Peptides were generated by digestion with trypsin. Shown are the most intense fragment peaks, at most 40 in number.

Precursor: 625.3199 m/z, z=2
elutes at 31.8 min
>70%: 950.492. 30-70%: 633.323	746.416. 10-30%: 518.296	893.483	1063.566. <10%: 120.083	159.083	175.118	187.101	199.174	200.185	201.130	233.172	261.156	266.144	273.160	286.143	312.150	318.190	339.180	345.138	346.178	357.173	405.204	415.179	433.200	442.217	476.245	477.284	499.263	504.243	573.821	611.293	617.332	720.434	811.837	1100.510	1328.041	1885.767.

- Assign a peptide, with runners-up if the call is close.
  ADLGFLDLTER
Estimated confidence: high, 99%

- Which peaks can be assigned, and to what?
  y8 (950.492) | y5 (633.323) | y6 (746.416) | y7 (893.483) | y4 (518.296) | y9 (1063.566) | y3 (405.204) | b4-H2O (339.180) | b4 (357.173) | internal FL (261.156) | internal DLGF (433.200) | imm(F) (120.083) | y1 (175.118) | b5 (504.243) | b6 (617.332) | y2-H2O (286.143) | a5 (476.245)

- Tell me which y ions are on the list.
  y1, y3, y4, y5, y6, y7, y8 and y9.